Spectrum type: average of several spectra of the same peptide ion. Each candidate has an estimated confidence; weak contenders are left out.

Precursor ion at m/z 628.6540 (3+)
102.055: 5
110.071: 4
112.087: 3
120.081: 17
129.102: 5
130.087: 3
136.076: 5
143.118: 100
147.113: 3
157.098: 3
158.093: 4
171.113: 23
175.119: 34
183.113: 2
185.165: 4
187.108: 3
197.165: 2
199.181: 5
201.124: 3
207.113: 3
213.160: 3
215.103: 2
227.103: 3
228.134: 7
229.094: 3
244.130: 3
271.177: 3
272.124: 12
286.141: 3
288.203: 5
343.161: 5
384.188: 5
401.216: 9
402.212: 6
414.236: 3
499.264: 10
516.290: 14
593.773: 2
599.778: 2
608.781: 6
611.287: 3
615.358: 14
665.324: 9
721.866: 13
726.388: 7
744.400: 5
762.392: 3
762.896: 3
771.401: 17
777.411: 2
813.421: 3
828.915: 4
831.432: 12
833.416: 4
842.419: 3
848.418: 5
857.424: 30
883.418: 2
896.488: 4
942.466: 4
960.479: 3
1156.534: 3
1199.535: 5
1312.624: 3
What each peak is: {"a2": 143.118, "y1": 175.119, "y15²⁺": 857.424, "b2": 171.113, "y13²⁺": 771.401, "imm(F)": 120.081, "y4": 516.290, "y5": 615.358, "y12²⁺": 721.866, "y7": 831.432, "int(GDV)": 272.124, "y4-NH3": 499.264, "y11²⁺": 665.324, "y6-H2O": 726.388, "b3": 228.134, "y10²⁺": 608.781, "y6": 744.400, "y15-H2O²⁺": 848.418, "b4": 343.161, "y2": 288.203, "y10-NH3": 1199.535, "imm(E)": 102.055, "y14²⁺": 828.915, "precursor²⁺": 942.466, "y1-NH3": 158.093, "int(VL-CO)": 185.165, "int(LGD)": 286.141, "int(VL)": 213.160, "imm(R-NH3)": 112.087, "y2-NH3": 271.177, "y11-NH3": 1312.624, "y13-H2O²⁺ iso1": 762.896, "int(DV-CO)": 187.108, "y13-H2O²⁺": 762.392, "int(NN)": 229.094, "int(IS)": 201.124, "y7-H2O": 813.421, "int(IS-H2O)": 183.113, "y10-H2O²⁺": 599.778, "int(DV)": 215.103}
Ranking:
* GLGDVLISFESEVNNIR and a sodium ion in place of a proton (+21.982 Da), position not fixed by the fragments - confident
Protein match: Thiosulfate-binding protein (cysP, P16700) | Protein positions: 209-225 | Species: Escherichia coli

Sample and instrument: The specimen is from Escherichia coli. Fragmentation: HCD.